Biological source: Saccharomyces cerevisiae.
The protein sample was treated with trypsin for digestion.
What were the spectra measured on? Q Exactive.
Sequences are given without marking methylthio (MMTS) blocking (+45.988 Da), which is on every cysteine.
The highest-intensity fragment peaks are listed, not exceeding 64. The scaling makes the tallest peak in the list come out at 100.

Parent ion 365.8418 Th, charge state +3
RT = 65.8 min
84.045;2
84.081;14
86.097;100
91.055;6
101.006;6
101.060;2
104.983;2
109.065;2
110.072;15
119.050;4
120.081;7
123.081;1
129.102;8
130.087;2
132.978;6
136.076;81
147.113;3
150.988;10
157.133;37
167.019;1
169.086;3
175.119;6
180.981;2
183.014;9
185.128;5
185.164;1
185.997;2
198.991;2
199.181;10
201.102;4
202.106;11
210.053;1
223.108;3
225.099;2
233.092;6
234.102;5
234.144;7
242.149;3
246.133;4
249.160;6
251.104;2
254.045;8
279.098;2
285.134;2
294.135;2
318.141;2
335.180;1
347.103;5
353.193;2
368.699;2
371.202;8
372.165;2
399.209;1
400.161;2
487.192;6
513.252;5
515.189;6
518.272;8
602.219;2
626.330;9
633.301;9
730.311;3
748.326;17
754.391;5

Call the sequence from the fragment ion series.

Precursor: m/z 365.8418; charge: 3+; neutral mass: 1094.504 Da.

From the C-terminus, the y series, with water plus one proton (19.018) as its origin:
y1 147.113: +128.095 = K
y2 234.144: +87.031 = S
y3 371.202: +137.058 = H
y4 518.272: +147.070 = F
y5 633.301: +115.029 = D
y6 748.326: +115.025 = D
From the last y ion up to MH+: 347.18 = a stretch of undetermined residues

These steps get as far as [gap 347.18]DDFHSK, leaving the gaps open.

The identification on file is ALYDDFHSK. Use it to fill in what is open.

- ALY: calculated 347.185, observed 347.18
Peptide mass: 1094.503 Da (calculated).

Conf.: 0.99
Ion assignments:
mz,ion
86.097,Imm-L/I
136.076,Imm-Y
157.133,a2
748.326,y6
110.072,Imm-H
84.081,Imm-K-NH3
633.301,y5
129.102,y1-H2O
371.202,y3
518.272,y4
120.081,Imm-F
234.144,y2
487.192,internal DFHS
515.189,internal DDFH
185.128,b2
147.113,y1
730.311,y6-H2O
251.104,internal YD-CO
130.087,y1-NH3
279.098,internal YD
285.134,internal FH
353.193,y3-H2O
372.165,internal FHS
225.099,internal HS
400.161,internal DFH